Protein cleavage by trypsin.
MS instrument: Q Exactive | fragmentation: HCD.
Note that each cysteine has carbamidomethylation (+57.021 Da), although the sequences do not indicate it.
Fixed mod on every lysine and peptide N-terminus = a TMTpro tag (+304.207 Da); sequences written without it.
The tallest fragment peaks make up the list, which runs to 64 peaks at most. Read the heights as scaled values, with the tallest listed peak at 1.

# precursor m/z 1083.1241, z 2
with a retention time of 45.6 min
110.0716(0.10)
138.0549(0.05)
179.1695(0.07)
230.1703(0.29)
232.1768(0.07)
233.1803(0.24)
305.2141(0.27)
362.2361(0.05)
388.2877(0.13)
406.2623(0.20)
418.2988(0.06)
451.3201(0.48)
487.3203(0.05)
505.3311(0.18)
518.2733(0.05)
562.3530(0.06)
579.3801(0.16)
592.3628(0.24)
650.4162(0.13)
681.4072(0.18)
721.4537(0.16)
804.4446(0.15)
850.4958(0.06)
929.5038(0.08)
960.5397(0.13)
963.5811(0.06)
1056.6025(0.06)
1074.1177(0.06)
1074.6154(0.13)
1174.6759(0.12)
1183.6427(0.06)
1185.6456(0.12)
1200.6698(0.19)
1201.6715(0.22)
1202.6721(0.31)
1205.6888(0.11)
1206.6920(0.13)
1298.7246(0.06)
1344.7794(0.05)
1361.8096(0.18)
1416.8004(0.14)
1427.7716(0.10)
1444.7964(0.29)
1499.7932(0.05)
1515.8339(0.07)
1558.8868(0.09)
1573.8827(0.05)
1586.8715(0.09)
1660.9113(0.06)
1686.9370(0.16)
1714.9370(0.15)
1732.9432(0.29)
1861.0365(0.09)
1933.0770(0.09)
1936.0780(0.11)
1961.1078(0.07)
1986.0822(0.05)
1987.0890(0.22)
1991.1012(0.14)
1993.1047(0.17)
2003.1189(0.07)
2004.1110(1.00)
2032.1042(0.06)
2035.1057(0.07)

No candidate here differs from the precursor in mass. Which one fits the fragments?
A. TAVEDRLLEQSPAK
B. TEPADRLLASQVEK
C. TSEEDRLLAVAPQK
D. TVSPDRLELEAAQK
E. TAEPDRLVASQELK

D fits best. Matching the b and y ions to the spectrum gives 3 for A, 4 for B, 6 for C, 20 for D and 3 for E.

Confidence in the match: 0.99
Assignments: 451.3201 is y1; 1202.6721 is b8; 1444.7964 is b10; 305.2141 is cleaved tag; 592.3628 is b3; 406.2623 is b1; 1361.8096 is y9; 505.3311 is b2; 681.4072 is y9^2; 1686.9370 is a13; 579.3801 is y2; 721.4537 is y4; 804.4446 is b5; 1714.9370 is b13; 1416.8004 is a10; 650.4162 is y3; 1074.6154 is precursor-17^2; 960.5397 is b6; 1185.6456 is b8-17; 1174.6759 is a8; 1427.7716 is b10-17; 1558.8868 is a12; 1586.8715 is b12; 1515.8339 is b11; 1074.1177 is precursor-18^2; 850.4958 is y5; 963.5811 is y6; 562.3530 is y2-17; 1660.9113 is y12; 1056.6025 is b7-17; 1298.7246 is b9-17; 1573.8827 is y11; 1344.7794 is y9-17; 487.3203 is b2-18